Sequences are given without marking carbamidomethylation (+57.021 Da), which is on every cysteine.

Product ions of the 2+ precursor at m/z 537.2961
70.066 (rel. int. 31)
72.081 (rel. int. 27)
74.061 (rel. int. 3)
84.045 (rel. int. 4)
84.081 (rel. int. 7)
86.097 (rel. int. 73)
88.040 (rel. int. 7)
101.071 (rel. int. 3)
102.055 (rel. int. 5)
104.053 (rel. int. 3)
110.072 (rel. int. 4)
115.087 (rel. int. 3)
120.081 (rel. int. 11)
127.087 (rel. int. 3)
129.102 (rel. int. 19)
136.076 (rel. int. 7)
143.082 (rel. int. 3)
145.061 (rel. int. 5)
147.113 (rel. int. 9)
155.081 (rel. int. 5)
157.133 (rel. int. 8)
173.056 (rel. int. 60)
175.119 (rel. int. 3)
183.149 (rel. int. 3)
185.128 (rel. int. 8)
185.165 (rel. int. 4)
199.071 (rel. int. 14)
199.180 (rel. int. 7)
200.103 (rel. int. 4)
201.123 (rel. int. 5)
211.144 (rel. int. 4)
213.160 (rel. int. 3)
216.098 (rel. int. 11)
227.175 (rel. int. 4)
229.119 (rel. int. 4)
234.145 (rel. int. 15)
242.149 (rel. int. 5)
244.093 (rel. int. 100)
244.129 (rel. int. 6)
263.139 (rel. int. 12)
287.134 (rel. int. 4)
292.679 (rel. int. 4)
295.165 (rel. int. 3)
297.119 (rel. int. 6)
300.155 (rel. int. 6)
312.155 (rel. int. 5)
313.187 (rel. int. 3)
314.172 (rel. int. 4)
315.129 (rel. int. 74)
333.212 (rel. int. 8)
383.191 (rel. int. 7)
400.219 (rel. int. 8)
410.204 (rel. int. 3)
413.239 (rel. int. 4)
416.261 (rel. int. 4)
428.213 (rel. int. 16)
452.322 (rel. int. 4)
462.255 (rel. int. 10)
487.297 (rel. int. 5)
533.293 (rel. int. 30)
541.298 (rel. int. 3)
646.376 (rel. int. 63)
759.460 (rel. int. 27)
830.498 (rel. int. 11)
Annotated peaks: 147.113: y1 | 234.145: y2 | 333.212: y3 | 462.255: y4 | 533.293: y5 | 646.376: y6 | 759.460: y7 | 830.498: y8 | 173.056: b2 | 244.093: b3 | 315.129: b4 | 428.213: b5 | 541.298: b6 | 129.102: y1-18 | 297.119: b4-18 | 410.204: b5-18 | 88.040: a1 | 145.061: a2 | 216.098: a3 | 287.134: a4 | 400.219: a5 | 115.087: internal-AA-28 | 143.082: internal-AA | 157.133: internal-AI-28 | 185.128: internal-AI | 199.180: internal-IL-28 | 200.103: internal-GAA | 201.123: internal-EV-28 | 227.175: internal-IL | 229.119: internal-EV | 300.155: internal-AEV | 313.187: internal-GAAI | 314.172: internal-LAE | 413.239: internal-LAEV | 72.081: imm V | 84.045: imm E-18 | 84.081: imm K-17 | 86.097: imm L/I | 102.055: imm E
Suggested sequence: DGAAILAEVSK (confidence 0.99)
Modified residues: none | Formula: C46H80N12O17 | Error: +1.1 ppm | Share of listed intensity explained: 81% | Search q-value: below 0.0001 | Source protein: NADH-ubiquinone oxidoreductase 78 kDa subunit, mitochondrial (CNAG_03629, J9VFK3) | Location: 493-503 | Species: Cryptococcus neoformans | Precursor neutral mass: 1072.578 Da | Residues the ladder does not order: D1-G2

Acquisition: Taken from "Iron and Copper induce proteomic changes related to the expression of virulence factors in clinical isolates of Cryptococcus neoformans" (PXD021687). The biological material was derived from Cryptococcus neoformans VNI. Digestion was done with trypsin. The instrument was Q Exactive HF.